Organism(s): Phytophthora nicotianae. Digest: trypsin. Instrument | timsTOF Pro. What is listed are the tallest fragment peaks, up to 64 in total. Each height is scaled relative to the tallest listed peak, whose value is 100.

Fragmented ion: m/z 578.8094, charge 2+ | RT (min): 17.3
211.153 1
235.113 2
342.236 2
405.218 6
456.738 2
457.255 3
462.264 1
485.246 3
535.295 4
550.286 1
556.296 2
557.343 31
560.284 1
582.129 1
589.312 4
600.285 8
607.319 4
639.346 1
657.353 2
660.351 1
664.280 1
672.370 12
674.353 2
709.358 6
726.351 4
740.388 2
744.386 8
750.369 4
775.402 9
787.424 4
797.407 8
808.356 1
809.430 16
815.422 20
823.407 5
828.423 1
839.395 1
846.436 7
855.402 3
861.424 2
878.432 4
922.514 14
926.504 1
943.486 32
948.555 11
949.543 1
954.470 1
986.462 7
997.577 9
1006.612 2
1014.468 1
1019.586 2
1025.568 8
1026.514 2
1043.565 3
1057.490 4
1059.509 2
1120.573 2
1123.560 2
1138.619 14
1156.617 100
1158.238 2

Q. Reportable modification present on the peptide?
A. No, none.

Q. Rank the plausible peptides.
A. SFLHDPTIAR (confidence 0.99)

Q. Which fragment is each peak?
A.
405.218: y7^2+
535.295: y9^2+
557.343: y5
600.285: b5
672.370: y6
809.430: y7
922.514: y8
1156.617: precursor

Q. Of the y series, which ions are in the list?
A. y5, y6, y7, y8 and y9.

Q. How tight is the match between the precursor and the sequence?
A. With a calculated m/z of 578.8091, the error comes to +0.5 ppm.